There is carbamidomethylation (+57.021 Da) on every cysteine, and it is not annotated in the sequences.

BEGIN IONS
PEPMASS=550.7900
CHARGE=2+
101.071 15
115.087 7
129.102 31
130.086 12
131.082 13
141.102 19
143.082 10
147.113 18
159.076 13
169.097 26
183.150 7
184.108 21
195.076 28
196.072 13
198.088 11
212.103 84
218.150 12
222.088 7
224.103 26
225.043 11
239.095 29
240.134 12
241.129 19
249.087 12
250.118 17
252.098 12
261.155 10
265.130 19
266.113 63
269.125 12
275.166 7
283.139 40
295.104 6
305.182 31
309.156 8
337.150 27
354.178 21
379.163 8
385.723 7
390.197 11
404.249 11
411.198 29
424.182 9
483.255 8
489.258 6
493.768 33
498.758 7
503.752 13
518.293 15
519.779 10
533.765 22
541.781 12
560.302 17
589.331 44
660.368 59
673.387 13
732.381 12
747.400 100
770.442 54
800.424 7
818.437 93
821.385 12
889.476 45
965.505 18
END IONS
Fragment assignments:
m/z 747.400: y8
m/z 818.437: y9
m/z 212.103: b2
m/z 266.113: b3-NH3
m/z 660.368: y7
m/z 889.476: y10
m/z 589.331: y6
m/z 283.139: b3
m/z 493.768: y11(2+)
m/z 129.102: y1-H2O
m/z 305.182: y3
m/z 195.076: b2-NH3
m/z 337.150: b4-NH3
m/z 169.097: internal-PA
m/z 184.108: a2
m/z 354.178: b4
m/z 141.102: internal-PA-CO
m/z 265.130: b3-H2O
m/z 147.113: y1
m/z 518.293: y5
m/z 131.082: internal-AS-CO
m/z 159.076: internal-AS
m/z 218.150: y2
m/z 240.134: internal-PAA
m/z 541.781: precursor-H2O(2+)
m/z 130.086: y1-NH3
m/z 404.249: y4
m/z 143.082: internal-AA
m/z 424.182: b5-NH3
m/z 800.424: y9-H2O
m/z 115.087: internal-AA-CO
Suggested sequence: NPAASAANVSAK
P(correct): 0.99
Other contenders: none
Molecular formula: C45H77N15O17
Theoretical neutral mass: 1099.5622 Da
Precursor mass error: +3.0 ppm
Backbone bonds with an ion: 11 of 11
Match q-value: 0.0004
Species: Burkholderia thailandensis
Order not shown by the fragments: none

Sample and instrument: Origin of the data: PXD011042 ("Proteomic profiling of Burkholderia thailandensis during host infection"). Species listed for the study: Homo sapiens and Burkholderia thailandensis. Recorded for this sample: extract: total lysate (input); fraction: gel band 10. Proteins were cut into peptides with trypsin. Acquisition instrument: Q Exactive.